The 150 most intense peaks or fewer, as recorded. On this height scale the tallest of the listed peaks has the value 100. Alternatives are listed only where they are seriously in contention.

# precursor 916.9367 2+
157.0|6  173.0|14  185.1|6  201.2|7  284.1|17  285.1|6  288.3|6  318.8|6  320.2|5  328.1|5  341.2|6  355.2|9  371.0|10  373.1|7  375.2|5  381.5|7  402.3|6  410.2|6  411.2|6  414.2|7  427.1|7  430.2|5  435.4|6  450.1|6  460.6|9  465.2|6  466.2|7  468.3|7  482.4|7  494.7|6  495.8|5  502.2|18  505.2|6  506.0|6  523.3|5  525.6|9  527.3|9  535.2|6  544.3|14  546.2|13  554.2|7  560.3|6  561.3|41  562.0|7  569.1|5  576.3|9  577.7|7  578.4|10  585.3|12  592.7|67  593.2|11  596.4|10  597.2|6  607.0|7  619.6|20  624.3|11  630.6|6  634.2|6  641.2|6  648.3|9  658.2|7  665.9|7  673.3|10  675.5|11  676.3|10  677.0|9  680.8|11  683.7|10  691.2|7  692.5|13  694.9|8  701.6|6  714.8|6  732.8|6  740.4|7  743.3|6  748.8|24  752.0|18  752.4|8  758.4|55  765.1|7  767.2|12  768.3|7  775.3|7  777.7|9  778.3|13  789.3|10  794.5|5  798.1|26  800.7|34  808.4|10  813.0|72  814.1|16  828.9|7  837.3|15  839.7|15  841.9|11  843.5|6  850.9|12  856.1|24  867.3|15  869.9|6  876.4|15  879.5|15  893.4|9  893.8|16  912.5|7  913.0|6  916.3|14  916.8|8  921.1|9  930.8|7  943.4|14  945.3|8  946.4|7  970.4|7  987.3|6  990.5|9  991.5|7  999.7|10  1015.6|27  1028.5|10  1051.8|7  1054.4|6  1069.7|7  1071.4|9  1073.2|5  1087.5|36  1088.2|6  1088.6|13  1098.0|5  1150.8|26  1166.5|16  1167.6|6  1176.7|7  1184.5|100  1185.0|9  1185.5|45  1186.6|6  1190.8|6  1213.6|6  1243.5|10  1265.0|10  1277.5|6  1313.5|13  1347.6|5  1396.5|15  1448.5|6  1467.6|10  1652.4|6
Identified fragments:
- a2, 173.0
- b2, 201.2
- b3-H2O, 284.1
- y2, 288.3
- b4-H2O, 355.2
- b4, 373.1
- y3, 375.2
- b5-H2O, 502.2
- y10^2 or y5-NH3, 544.3
- y5, 561.3
- y11^2, 592.7
- y7, 789.3
- b8, 843.5
- y8, 876.4
- y9, 990.5
- y10-H2O, 1069.7
- y10, 1087.5
- y11-H2O, 1166.5
- y11, 1184.5
- y12, 1313.5
Ranking:
1. SLTAM(ox)EPPNSLDADSIR (secure)
PTMs: oxidation on M5
Calculated monoisotopic mass: 1831.8622 Da
Precursor error: -1.8 ppm
Bond coverage: 11 of 16
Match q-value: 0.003
From protein: Glucose-6-phosphate 1-dehydrogenase (zwf, Q118F3)
Location: 265-281
Peptide ends: one end was not made by the enzyme

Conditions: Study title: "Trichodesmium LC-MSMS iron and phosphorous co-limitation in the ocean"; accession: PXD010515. The sample is from Trichodesmium erythraeum IMS101. Experimental condition: strain: IMS101. Proteins were digested with trypsin. Note that the instrument was Orbitrap Fusion. Fragments were measured at unit resolution, so match them within 0.5 m/z.